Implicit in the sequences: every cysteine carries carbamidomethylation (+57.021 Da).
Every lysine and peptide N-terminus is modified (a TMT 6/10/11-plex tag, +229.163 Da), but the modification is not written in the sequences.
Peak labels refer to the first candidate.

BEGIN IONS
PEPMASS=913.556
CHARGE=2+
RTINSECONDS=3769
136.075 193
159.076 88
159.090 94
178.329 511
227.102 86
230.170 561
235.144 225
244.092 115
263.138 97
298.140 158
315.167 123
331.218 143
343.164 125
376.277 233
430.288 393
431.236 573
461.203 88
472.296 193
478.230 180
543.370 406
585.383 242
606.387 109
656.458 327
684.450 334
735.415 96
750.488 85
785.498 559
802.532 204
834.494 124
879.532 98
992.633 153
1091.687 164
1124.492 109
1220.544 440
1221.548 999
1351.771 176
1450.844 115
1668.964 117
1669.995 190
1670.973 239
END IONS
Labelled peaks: immonium Y at 136.075; cleaved tag at 230.170; y1 at 376.277; y3 at 606.387; y4 at 735.415; b2 at 750.488; y5 at 834.494; b3 at 879.532; b4 at 992.633; b5 at 1091.687; b7 at 1351.771; b8 at 1450.844
Hits:
  YKELVEMVK (99%)
Modifications: only the fixed ones | Chemical formula: C76[13C]12H147N14[15N]3O21S | Bond coverage: 7 of 8 | Protein match: DnaJ homolog subfamily C member 2 (DNAJC2, Q99543) | Taxon: Homo sapiens | Neutral mass: 1825.097 Da | Order taken from the database: Y1-K2

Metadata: The origin of the sample is Homo sapiens. Conditions of this sample: material: cultured cells. Digestion enzyme: trypsin. Note that the data were acquired on Orbitrap Fusion Lumos with HCD fragmentation.